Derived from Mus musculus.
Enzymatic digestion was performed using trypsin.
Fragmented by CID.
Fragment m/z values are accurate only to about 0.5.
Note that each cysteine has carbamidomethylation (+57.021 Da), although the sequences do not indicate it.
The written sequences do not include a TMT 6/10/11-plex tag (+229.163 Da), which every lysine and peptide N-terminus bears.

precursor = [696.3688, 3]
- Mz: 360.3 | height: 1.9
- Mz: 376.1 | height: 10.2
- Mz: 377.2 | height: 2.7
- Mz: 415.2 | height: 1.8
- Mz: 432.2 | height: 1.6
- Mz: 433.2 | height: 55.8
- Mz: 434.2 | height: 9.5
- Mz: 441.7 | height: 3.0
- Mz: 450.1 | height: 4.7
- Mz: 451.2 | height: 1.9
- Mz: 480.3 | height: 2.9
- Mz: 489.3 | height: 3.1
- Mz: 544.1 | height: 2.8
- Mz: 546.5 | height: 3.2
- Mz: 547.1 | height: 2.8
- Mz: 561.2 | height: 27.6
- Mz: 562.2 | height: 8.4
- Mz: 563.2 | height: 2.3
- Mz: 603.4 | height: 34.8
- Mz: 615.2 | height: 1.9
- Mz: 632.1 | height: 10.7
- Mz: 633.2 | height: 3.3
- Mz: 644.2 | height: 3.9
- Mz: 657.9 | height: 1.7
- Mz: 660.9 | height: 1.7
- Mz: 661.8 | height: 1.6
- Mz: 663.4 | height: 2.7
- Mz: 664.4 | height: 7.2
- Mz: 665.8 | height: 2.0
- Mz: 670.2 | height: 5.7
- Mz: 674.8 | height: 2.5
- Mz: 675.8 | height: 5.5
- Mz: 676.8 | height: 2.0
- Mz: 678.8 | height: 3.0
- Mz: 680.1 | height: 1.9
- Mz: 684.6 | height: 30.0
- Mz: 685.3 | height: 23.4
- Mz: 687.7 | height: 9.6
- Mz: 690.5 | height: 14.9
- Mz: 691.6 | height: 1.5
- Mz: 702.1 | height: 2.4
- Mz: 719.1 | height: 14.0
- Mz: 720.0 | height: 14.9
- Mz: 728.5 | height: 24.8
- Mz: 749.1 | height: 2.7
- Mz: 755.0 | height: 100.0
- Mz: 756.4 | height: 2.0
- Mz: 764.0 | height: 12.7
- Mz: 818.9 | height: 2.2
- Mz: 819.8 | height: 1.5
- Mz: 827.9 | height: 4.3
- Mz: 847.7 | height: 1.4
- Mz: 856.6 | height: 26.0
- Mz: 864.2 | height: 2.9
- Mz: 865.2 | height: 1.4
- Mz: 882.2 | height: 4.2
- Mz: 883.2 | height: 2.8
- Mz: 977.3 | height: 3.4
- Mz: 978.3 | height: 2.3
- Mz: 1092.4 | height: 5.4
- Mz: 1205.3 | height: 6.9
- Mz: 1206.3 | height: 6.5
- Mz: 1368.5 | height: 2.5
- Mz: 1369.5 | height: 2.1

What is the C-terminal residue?
That is lysine (K).

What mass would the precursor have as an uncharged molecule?
First m/z − 1.00728, then × 3: 2086.085 Da.

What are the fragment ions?
376.1 = y1+, 433.2 = y2+, 561.2 = y3+, 632.1 = y4+, 441.7 = y6++, 977.3 = b7+, 1092.4 = b8+, 1205.3 = b9+, 603.4 = b9++, 1368.5 = b10+, 684.6 = b10++, 728.5 = b11++, 764.0 = b12++, 827.9 = b13++, 856.6 = b14++, 544.1 = y3-NH3+, 644.2 = b4-H2O+, 675.8 = b10-H2O++, 755.0 = b12-H2O++, 818.9 = b13-H2O++, 719.1 = y5+ or b11-H2O++, 690.5 = precursor-H2O+++, 377.2 = y1+ isotope, 434.2 = y2+ isotope, 562.2 = y3+ isotope, 633.2 = y4+ isotope, 978.3 = b7+ isotope, 1206.3 = b9+ isotope, 1369.5 = b10+ isotope

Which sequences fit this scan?
1. TTDDTTIDIYSAQGK	99%

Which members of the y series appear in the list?
y1, y2, y3, y4 and y6.

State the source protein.
tRNA (guanine(27)-N(2))-dimethyltransferase (Trmt1l, A2RSY6), residues 590 to 604.

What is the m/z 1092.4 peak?
The identity of the m/z 1092.4 peak is b8+: the first 8 residues (TTDDTTID), charge 1+.